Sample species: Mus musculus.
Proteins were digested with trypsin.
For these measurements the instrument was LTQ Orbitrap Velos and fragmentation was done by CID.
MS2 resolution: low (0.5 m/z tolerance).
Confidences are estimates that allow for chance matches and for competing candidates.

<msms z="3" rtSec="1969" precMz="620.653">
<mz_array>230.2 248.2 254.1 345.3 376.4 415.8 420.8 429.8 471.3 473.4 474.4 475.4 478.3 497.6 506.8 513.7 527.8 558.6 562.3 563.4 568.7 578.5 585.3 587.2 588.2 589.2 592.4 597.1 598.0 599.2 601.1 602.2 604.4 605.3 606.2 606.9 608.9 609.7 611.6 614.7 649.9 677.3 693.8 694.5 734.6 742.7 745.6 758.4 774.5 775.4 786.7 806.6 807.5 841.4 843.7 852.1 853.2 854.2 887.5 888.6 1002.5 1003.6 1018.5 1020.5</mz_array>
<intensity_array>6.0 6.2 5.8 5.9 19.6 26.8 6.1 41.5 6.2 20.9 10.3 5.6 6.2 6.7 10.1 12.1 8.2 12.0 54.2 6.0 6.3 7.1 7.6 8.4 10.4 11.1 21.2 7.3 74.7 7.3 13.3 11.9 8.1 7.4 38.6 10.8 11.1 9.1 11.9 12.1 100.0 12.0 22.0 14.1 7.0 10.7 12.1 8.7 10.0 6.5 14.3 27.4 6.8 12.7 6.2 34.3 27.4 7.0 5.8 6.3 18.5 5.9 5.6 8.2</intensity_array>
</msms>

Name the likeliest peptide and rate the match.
{"(+229.16)-DRC(+125.05)EPVEDWK(+229.16)": 0.99}

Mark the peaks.
649.9 b8²⁺; 562.3 y2; 429.8 b4²⁺; 806.6 y4; 592.4 b7²⁺; 473.4 a2; 376.4 y1; 1002.5 y6; 841.4 b4-NH3; 614.7 precursor-H2O³⁺; 677.3 y3; 742.7 b9²⁺; 758.4 y9²⁺; 527.8 b6²⁺; 807.5 y4 13C; 478.3 b5²⁺; 563.4 y2 13C; 345.3 b1; 1003.6 y6 13C; 887.5 y5-H2O